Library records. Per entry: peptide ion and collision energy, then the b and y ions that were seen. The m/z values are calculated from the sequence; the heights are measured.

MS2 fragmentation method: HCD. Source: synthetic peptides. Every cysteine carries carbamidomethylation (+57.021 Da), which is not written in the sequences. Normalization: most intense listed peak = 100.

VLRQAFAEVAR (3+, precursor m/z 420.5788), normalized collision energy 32
x=175.119 y=37 <y1>; x=213.160 y=3 <b2>
x=246.156 y=25 <y2>; x=249.163 y=3 <b4++>
x=284.682 y=3 <b5++>; x=345.224 y=53 <y3>
x=369.261 y=13 <b3>; x=458.256 y=2 <b8++>
x=474.267 y=66 <y4>; x=497.319 y=15 <b4>
x=524.288 y=26 <y9++>; x=545.304 y=100 <y5>
x=568.357 y=57 <b5>; x=580.830 y=43 <y10++>
x=692.373 y=15 <y6>; x=715.425 y=23 <b6>
x=763.410 y=3 <y7>; x=786.462 y=9 <b7>
x=891.468 y=3 <y8>; x=915.505 y=5 <b8>

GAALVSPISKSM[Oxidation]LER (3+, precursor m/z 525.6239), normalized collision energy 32
x=129.066 y=20 <b2>; x=175.119 y=13 <y1>
x=200.103 y=55 <b3>; x=304.162 y=2 <y2>
x=313.187 y=21 <b4>; x=390.208 y=2 <y6++>
x=412.255 y=5 <b5>; x=417.246 y=2 <y3>
x=433.724 y=11 <y7++>; x=490.266 y=9 <y8++>
x=538.792 y=93 <y9++>; x=564.281 y=4 <y4>
x=579.813 y=2 <b12++>; x=582.308 y=100 <y10++>
x=631.842 y=51 <y11++>; x=651.313 y=19 <y5>
x=688.384 y=19 <y12++>; x=723.903 y=11 <y13++>
x=759.421 y=1 <y14++>; x=779.408 y=7 <y6>
x=866.440 y=26 <y7>; x=979.524 y=6 <y8>
x=1076.577 y=8 <y9>; x=1163.609 y=3 <y10>

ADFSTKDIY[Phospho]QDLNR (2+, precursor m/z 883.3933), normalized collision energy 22
x=175.119 y=6 <y1>; x=289.162 y=3 <y2>
x=402.246 y=16 <y3>; x=517.273 y=5 <y4>
x=522.219 y=5 <b5>; x=622.787 y=6 <y9++>
x=645.331 y=5 <y5>; x=650.314 y=9 <b6>
x=673.311 y=9 <y10++>; x=716.827 y=12 <y11++>
x=765.341 y=8 <b7>; x=790.361 y=100 <y12++>
x=847.875 y=4 <y13++>; x=878.425 y=15 <b8>
x=888.361 y=14 <y6>; x=1001.445 y=11 <y7>
x=1116.472 y=27 <y8>; x=1121.455 y=4 <b9>
x=1244.567 y=6 <y9>; x=1249.514 y=3 <b10>
x=1345.615 y=2 <y10>; x=1364.541 y=9 <b11>

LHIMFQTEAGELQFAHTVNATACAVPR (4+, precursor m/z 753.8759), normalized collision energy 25
x=251.150 y=14 <b2>; x=272.172 y=29 <y2>
x=301.658 y=12 <y5++>; x=337.176 y=9 <y6++>
x=364.234 y=11 <b3>; x=371.240 y=14 <y3>
x=436.228 y=9 <b7++>; x=442.277 y=39 <y4>
x=500.750 y=12 <b8++>; x=536.268 y=21 <b9++>
x=602.308 y=89 <y5>; x=629.300 y=7 <b11++>
x=642.343 y=11 <b5>; x=673.345 y=75 <y6>
x=684.346 y=9 <y13++>; x=747.037 y=38 <b20+++>
x=748.367 y=11 <y21+++>; x=749.872 y=41 <b13++>
x=757.880 y=38 <y14++>; x=770.402 y=30 <b6>
x=774.393 y=39 <y7>; x=821.910 y=45 <y15++>
x=823.406 y=9 <b14++>; x=845.430 y=9 <y8>
x=871.449 y=23 <b7>; x=878.452 y=45 <y16++>
x=942.973 y=27 <y17++>; x=959.473 y=50 <y9>
x=971.484 y=100 <y18++>; x=977.978 y=9 <b17++>
x=1000.492 y=27 <b8>; x=1007.002 y=84 <y19++>
x=1027.512 y=30 <b18++>; x=1071.529 y=36 <b9>
x=1084.533 y=29 <b19++>; x=1120.052 y=34 <b20++>
x=1257.593 y=32 <b11>

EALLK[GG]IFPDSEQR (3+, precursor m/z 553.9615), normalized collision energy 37
x=175.119 y=6 <y1>; x=201.087 y=10 <b2>
x=303.178 y=16 <y2>; x=314.171 y=7 <b3>
x=366.170 y=21 <y6++>; x=427.255 y=2 <b4>
x=432.220 y=3 <y3>; x=439.704 y=2 <y7++>
x=519.252 y=42 <y4>; x=634.279 y=29 <y5>
x=669.393 y=3 <b5>; x=731.332 y=100 <y6>
x=782.477 y=2 <b6>; x=878.400 y=19 <y7>
x=991.484 y=9 <y8>; x=1233.622 y=1 <y9>